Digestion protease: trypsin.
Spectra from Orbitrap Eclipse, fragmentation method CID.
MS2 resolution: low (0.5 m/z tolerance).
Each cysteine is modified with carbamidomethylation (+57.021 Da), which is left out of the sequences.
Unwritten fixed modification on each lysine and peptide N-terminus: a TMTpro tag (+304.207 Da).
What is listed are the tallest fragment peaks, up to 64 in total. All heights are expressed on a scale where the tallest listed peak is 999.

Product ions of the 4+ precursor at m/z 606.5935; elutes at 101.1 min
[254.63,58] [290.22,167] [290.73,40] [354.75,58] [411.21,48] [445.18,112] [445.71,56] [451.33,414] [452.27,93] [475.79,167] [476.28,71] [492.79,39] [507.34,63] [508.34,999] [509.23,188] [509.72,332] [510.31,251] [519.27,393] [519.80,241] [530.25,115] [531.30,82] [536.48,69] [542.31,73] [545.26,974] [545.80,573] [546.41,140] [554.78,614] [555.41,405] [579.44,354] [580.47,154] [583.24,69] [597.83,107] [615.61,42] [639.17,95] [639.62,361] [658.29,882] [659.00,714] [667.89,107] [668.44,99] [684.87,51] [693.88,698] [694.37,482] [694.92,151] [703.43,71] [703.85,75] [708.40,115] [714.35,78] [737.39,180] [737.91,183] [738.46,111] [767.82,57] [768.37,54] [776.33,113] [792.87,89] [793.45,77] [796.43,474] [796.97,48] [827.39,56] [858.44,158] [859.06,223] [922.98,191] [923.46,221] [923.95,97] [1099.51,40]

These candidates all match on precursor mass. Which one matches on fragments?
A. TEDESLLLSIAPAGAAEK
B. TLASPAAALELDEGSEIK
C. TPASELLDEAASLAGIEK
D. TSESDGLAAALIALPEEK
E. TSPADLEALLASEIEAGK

Answer: E, TSPADLEALLASEIEAGK. Series b and y, matched ions: 4 for A, 4 for B, 6 for C, 5 for D and 15 for E.

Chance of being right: 0.99
Assigned peaks: 254.63 y2++; 290.22 y3++; 354.75 y4++; 411.21 y5++; 451.33 y1; 452.27 y1 isotope; 475.79 y6++; 508.34 y2; 509.23 y2 isotope; 519.27 y7++; 554.78 y8++; 579.44 y3; 580.47 y3 isotope; 658.29 b10++; 667.89 y10++; 684.87 b11-H2O++; 693.88 b11++; 703.43 y11++; 708.40 y4; 737.91 b12++; 767.82 y12++; 776.33 b5; 792.87 b13-H2O++; 858.44 b14++; 923.46 b15++